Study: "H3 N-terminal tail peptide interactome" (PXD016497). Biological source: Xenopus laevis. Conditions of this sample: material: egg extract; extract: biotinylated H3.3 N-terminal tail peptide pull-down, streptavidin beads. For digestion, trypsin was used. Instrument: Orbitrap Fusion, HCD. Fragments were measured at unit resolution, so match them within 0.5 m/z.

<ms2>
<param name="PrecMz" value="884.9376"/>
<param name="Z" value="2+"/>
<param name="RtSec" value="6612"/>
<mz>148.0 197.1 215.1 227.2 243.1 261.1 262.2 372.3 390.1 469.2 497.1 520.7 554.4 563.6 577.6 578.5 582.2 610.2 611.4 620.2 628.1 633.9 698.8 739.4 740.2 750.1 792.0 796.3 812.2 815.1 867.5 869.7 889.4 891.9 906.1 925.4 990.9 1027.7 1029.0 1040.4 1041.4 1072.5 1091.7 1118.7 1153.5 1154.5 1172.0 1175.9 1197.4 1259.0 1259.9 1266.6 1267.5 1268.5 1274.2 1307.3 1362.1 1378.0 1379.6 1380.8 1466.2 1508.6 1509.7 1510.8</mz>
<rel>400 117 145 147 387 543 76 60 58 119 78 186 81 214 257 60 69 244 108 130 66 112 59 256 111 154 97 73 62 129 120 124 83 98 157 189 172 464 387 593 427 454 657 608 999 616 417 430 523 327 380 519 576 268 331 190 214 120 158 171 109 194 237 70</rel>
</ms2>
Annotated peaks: 148.0 y(1) | 261.1 y(2) | 372.3 y(3)-H2O | 390.1 y(3) | 469.2 a(4) | 497.1 b(4) | 520.7 b(9)(2+) | 582.2 a(5) | 610.2 b(5) | 633.9 b(11)(2+) | 739.4 b(6) | 740.2 b(6) M+1 | 796.3 b(7) | 925.4 b(8) | 1040.4 b(9) | 1041.4 b(9) M+1 | 1153.5 b(10) | 1154.5 b(10) M+1 | 1266.6 b(11) | 1379.6 b(12) | 1380.8 b(12) M+1 | 1508.6 b(13)
Ranked matches:
* LDMHLEGEDLLLEIE (confident)
Formula: C77H125N17O28S
Theoretical neutral mass: 1767.8601 Da
Intensity explained: 39%
Neutral mass: 1767.861 Da
Residues the ladder does not order: L1-H4